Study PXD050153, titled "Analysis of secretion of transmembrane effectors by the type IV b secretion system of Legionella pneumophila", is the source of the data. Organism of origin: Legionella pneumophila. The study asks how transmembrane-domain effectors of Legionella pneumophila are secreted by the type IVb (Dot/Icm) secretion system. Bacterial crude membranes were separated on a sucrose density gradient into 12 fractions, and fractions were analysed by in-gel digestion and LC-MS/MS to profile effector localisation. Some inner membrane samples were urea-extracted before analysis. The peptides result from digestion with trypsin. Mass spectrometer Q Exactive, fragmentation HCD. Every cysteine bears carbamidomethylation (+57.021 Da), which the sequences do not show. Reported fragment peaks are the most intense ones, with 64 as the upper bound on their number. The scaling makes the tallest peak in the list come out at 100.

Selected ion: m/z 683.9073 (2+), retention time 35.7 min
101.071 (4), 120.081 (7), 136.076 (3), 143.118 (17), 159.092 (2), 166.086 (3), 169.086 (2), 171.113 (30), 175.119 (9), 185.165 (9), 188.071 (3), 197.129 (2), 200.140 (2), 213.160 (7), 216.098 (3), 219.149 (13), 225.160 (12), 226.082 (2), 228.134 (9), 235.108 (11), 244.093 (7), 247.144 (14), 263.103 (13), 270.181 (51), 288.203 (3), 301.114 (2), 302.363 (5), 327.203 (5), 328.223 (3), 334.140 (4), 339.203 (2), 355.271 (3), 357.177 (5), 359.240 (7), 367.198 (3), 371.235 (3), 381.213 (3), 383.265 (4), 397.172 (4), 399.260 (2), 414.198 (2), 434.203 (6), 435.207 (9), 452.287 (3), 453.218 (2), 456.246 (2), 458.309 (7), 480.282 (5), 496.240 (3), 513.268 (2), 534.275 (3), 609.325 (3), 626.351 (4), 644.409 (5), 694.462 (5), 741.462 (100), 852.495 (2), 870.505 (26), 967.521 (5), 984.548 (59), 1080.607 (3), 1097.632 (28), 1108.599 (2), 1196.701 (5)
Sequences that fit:
  GIVLNEPSVVALR, probability 0.99
Molecular formula: C61H107N17O18; Monoisotopic mass: 1365.7980 Da; Mass error: +1.5 ppm; Cleavages seen: 10 of 12; Protein: Cell shape-determining protein MreB (mreB_1, A0A0C9N220); Position in protein: 30-42
Ion assignments:
- 175.119: y1
- 288.203: y2
- 359.240: y3
- 458.309: y4
- 644.409: y6
- 741.462: y7
- 371.235: y7 2+
- 870.505: y8
- 984.548: y9
- 1097.632: y10
- 1196.701: y11
- 171.113: b2
- 270.181: b3
- 383.265: b4
- 626.351: b6
- 852.495: y8-H2O
- 967.521: y9-NH3
- 1080.607: y10-NH3
- 480.282: b5-NH3
- 609.325: b6-NH3
- 143.118: a2
- 355.271: a4
- 185.165: int. IV-CO
- 200.140: int. LN-CO
- 213.160: int. IV
- 216.098: int. NE-CO
- 226.082: int. NE-H2O
- 228.134: int. LN
- 244.093: int. NE
- 327.203: int. VLN
- 357.177: int. LNE
- 456.246: int. VLNE